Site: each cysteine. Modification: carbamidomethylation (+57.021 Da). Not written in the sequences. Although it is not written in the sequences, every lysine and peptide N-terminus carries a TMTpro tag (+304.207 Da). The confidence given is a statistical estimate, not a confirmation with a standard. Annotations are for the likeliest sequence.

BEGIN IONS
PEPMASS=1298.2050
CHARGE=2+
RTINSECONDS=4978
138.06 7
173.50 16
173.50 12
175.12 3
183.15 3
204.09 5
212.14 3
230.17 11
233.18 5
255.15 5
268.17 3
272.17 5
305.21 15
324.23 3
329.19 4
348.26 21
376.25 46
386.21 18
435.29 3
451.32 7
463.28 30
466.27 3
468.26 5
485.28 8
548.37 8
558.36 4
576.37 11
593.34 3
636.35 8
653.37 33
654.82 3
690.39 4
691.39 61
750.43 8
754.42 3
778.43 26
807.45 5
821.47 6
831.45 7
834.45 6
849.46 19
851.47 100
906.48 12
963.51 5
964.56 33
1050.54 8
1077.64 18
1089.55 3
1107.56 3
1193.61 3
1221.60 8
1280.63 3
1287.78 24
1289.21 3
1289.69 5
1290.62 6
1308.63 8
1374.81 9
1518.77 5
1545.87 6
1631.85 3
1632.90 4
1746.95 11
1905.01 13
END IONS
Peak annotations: [(175.12, "y1 +R"), (272.17, "y2 +P"), (329.19, "y3 +G"), (386.21, "y4 +G"), (485.28, "y5 +V"), (653.37, "y7 +PA"), (754.42, "y8 +T"), (851.47, "y9 +P"), (964.56, "y10 +L"), (1077.64, "y11 +L"), (1287.78, "y13 +PI"), (1374.81, "y14 +S"), (1545.87, "y16 +GN"), (1632.90, "y17 +S"), (1746.95, "y19 +GG"), (1905.01, "y21 +SA"), (376.25, "b1 +A"), (463.28, "b2 +S"), (576.37, "b3 +L"), (691.39, "b4 +D"), (778.43, "b5 +S"), (849.46, "b6 +A"), (906.48, "b7 +G"), (963.51, "b8 +G"), (1050.54, "b9 +S"), (1107.56, "b10 +G"), (1221.60, "b11 +N"), (1308.63, "b12 +S"), (1518.77, "b14 +PI"), (1631.85, "b15 +L"), (255.15, "y2-NH3"), (468.26, "y5-NH3"), (636.35, "y7-NH3"), (834.45, "y9-NH3"), (558.36, "b3-H2O"), (831.45, "b6-H2O"), (1089.55, "b10-H2O"), (1290.62, "b12-H2O"), (348.26, "a1"), (435.29, "a2"), (548.37, "a3"), (750.43, "a5"), (821.47, "a6"), (1193.61, "a11"), (1280.63, "a12"), (1289.21, "parent-H2O 2+"), (1289.69, "parent-NH3 2+"), (268.17, "int(PAV)"), (324.23, "int(PIL)"), (466.27, "int(PTPAV)"), (305.21, "intact tag")]
Plausible peptides: {"ASLDSAGGSGNSPILLPTPAVGGPR": "99%"}
Mass error: -1.3 ppm | Share of listed intensity explained: 89% | Protein match: Rhotekin (Rtkn, Q6V7V2) | Protein positions: 218-242 | Organism: Rattus norvegicus | Measured neutral mass: 2594.395 Da

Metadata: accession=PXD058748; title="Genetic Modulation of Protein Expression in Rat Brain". The biological material was derived from Rattus norvegicus. Conditions of this sample: material: whole brain. The protease used was trypsin. Which instrument and fragmentation? Orbitrap Fusion and HCD.